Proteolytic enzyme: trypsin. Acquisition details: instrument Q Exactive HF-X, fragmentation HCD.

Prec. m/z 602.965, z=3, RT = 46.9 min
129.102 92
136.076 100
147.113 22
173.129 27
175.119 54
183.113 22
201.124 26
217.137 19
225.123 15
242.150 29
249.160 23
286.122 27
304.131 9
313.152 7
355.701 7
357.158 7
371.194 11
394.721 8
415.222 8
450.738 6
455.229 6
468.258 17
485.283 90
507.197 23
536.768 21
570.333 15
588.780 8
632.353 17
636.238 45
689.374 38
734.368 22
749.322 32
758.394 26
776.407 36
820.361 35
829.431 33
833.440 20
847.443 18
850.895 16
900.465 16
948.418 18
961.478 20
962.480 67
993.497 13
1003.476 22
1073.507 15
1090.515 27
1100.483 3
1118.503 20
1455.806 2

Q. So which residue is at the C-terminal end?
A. That is arginine (R).

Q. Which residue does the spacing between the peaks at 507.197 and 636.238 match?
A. It works out to 129.041, which fits glutamate (E) (residue mass 129.043).

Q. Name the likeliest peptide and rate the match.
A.
  YLKPSQAAQAIENCDR (confidence 99%)

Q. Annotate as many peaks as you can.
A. Imm-Y at 136.076 | b4-NH3 at 485.283 | y1 at 175.119 | y5 at 636.238 | y7 at 820.361 | y6 at 749.322 | a2 at 249.160 | y4 at 507.197 | y8 at 948.418 | b7++ at 394.721 | internal PSQ at 313.152

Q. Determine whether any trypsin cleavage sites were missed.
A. No missed sites.

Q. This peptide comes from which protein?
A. RNA-binding protein 45 (Rbm45, Q8BHN5), residues 168 to 183.

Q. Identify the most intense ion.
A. m/z 136.076, ion Imm-Y, the immonium ion of tyrosine.

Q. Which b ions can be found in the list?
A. b7.